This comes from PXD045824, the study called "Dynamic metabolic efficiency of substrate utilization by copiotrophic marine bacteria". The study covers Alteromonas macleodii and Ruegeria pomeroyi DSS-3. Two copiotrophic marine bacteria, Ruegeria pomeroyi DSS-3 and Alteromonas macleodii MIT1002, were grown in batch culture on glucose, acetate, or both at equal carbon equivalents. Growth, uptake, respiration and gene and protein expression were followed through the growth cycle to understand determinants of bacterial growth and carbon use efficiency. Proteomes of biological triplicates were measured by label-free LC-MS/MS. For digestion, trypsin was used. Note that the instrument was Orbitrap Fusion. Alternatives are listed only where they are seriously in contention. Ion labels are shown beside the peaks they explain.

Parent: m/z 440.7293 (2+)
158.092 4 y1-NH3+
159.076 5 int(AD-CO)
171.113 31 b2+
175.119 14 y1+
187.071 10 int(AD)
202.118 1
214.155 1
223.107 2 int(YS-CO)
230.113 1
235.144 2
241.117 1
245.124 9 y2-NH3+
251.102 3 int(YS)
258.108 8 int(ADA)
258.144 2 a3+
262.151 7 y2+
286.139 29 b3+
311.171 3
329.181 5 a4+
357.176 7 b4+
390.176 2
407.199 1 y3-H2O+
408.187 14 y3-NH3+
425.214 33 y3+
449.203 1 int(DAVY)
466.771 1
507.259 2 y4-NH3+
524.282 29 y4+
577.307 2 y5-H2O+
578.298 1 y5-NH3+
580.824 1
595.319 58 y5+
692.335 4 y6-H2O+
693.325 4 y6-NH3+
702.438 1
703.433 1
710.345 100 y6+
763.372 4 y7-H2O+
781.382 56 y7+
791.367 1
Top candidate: VADAVYSR [secure]
Mods: none | Elemental formula: C38H61N11O13 | Error: -1.1 ppm | Backbone bonds with an ion: 7 of 7 | From protein: Tol-Pal system protein TolB (tolB, Q5LNU4) | Taxon: Ruegeria pomeroyi | Residues whose order the peaks leave open: none